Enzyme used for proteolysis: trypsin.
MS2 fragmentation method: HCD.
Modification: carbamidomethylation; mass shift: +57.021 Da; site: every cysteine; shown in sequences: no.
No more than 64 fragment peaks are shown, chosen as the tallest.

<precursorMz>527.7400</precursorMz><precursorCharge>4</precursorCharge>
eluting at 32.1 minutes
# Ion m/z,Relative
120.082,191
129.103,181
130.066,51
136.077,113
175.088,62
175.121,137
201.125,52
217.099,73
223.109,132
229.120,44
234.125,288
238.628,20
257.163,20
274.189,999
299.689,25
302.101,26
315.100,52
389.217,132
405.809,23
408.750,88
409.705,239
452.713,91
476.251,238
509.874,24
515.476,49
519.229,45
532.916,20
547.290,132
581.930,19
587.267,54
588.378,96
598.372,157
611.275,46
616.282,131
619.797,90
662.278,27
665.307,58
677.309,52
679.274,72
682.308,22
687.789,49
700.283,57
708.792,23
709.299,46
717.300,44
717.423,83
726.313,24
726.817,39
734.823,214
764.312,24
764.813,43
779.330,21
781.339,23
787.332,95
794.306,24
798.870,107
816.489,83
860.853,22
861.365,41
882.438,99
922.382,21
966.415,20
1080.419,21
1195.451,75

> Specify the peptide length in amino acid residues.
Peptide length = 17 residues.

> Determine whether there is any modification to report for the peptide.
No modifications to list.

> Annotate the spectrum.
175.12 -> y1 +R, 274.19 -> y2 +V, 389.22 -> y3 +D, 476.25 -> y4 +S, 238.63 -> y4^2, 547.29 -> y5 +A, 619.80 -> y10^2, 677.31 -> y11^2 +D, 734.82 -> y12^2 +D, 798.87 -> y13^2 +K, 532.92 -> y13^3, 587.27 -> y14^3 +Y, 616.28 -> y15^3 +S, 665.31 -> y16^3 +F, 717.30 -> b11^2, 781.34 -> b12^2 +Q, 257.16 -> y2-NH3, 611.28 -> y10-NH3^2, 726.31 -> y12-NH3^2, 708.79 -> b11-NH3^2, 234.13 -> a2, 120.08 -> imm F, 136.08 -> imm Y, 726.82 -> y12-NH3^2 isotope

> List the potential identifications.
- NFSYKDDDRYEQASDVR (90%)

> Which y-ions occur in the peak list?
y1, y2, y3, y4, y5, y10, y11, y12, y13, y14, y15 and y16.

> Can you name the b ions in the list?
b11 and b12.

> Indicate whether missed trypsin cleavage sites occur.
Number missed: 2, directly after K5 and R9.

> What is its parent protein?
Transcription initiation factor TFIID subunit 4 (TAF4, O00268), residues 925 to 941.